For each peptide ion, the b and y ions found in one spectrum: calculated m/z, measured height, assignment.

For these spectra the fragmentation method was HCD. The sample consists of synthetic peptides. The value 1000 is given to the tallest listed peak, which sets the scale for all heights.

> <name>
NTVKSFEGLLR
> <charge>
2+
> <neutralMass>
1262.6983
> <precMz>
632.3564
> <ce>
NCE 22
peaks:
175.119 : 150 y1
216.098 : 462 b2
288.203 : 56 y2
315.166 : 486 b3
401.287 : 20 y3
443.261 : 84 b4
458.309 : 286 y4
475.277 : 348 y8^2+
524.811 : 773 y9^2+
530.293 : 116 b5
575.335 : 273 y10^2+
587.351 : 142 y5
677.362 : 39 b6
734.420 : 236 y6
806.404 : 146 b7
821.452 : 1000 y7
863.426 : 19 b8
949.547 : 748 y8
976.510 : 33 b9
1048.615 : 186 y9
1089.594 : 56 b10

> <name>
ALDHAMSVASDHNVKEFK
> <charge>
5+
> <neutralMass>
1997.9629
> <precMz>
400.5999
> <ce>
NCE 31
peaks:
147.113 : 829 y1
185.128 : 209 b2
219.111 : 24 b4^2+
294.181 : 1000 y2
300.155 : 29 b3
368.521 : 35 y9^3+
392.200 : 34 y10^3+
423.224 : 206 y3
437.214 : 428 b4
451.248 : 646 y7^2+
454.233 : 23 y12^3+
508.251 : 150 b5
508.762 : 202 y8^2+
551.319 : 317 y4
552.278 : 659 y9^2+
587.796 : 922 y10^2+
639.292 : 31 b6
650.387 : 134 y5
680.846 : 35 y12^2+
726.324 : 105 b7
764.430 : 382 y6
901.489 : 107 y7
1103.548 : 34 y9

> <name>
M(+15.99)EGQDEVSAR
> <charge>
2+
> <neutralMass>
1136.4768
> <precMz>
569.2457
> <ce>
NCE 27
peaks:
175.119 : 56 y1
246.156 : 87 y2
277.085 : 472 b2
333.188 : 430 y3
334.107 : 120 b3
402.696 : 9 y7^2+
431.207 : 17 y8^2+
432.257 : 235 y4
462.165 : 121 b4
495.728 : 11 y9^2+
561.299 : 223 y5
577.192 : 66 b5
676.326 : 445 y6
706.235 : 46 b6
804.385 : 204 y7
805.303 : 27 b7
861.406 : 1000 y8
892.335 : 13 b8
963.372 : 12 b9
990.449 : 148 y9

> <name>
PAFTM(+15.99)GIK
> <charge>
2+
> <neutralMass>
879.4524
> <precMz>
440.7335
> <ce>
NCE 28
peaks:
147.113 : 329 y1
169.097 : 686 b2
260.197 : 42 y2
316.166 : 82 b3
317.218 : 52 y3
417.213 : 48 b4
464.254 : 73 y4
565.301 : 216 y5
621.270 : 68 b6
712.370 : 1000 y6
734.354 : 60 b7
783.407 : 916 y7

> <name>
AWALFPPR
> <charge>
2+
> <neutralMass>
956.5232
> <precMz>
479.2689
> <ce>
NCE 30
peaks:
175.119 : 59 y1
258.124 : 536 b2
258.650 : 13 y4^2+
272.172 : 23 y2
329.161 : 267 b3
369.224 : 349 y3
442.245 : 32 b4
516.293 : 447 y4
589.313 : 4 b5
629.377 : 379 y5
700.414 : 1000 y6
886.493 : 8 y7

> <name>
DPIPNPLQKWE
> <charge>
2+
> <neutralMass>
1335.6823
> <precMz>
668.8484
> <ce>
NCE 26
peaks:
148.060 : 90 y1
213.087 : 323 b2
326.171 : 553 b3
334.140 : 138 y2
400.719 : 17 y6^2+
423.224 : 31 b4
457.740 : 16 y7^2+
462.235 : 161 y3
502.282 : 9 b9^2+
506.267 : 938 y8^2+
537.267 : 69 b5
562.809 : 181 y9^2+
590.293 : 68 y4
595.322 : 90 b10^2+
611.335 : 21 y10^2+
634.320 : 5 b6
703.377 : 11 y5
747.404 : 37 b7
800.430 : 241 y6
875.462 : 99 b8
914.473 : 46 y7
1003.557 : 79 b9
1011.526 : 1000 y8
1124.610 : 30 y9
1189.636 : 27 b10